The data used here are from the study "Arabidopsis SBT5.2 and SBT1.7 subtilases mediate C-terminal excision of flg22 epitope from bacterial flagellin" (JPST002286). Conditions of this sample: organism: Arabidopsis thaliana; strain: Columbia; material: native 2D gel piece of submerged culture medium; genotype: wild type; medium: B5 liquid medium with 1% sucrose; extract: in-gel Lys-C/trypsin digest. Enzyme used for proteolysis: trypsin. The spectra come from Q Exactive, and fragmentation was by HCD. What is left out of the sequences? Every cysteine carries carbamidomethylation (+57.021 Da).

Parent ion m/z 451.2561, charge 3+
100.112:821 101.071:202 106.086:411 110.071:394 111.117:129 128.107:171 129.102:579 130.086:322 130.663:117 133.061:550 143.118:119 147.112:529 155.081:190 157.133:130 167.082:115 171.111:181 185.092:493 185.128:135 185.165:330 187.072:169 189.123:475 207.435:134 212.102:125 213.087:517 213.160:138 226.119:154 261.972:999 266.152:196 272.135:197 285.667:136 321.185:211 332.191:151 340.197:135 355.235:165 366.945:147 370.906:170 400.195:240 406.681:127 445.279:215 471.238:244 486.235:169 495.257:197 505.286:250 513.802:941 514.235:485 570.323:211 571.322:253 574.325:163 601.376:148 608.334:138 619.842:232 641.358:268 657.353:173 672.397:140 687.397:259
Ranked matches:
- IPDPNKIEIGQK - very high
Mods: none | Elemental formula: C60H102N16O19 | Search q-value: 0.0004 | Precursor neutral mass: 1350.746 Da | Order taken from the database: P4-K6, G10-Q11
Fragment annotation: 513.802 y9++ | 129.102 y1-H2O+ | 147.112 y1+ | 130.086 y1-NH3+ | 687.397 y6+ | 571.322 y10++ | 505.286 y9-NH3++ | 619.842 y11++ | 445.279 y4+ | 101.071 imm. Q | 574.325 y5+ | 332.191 y3+ | 340.197 int PNK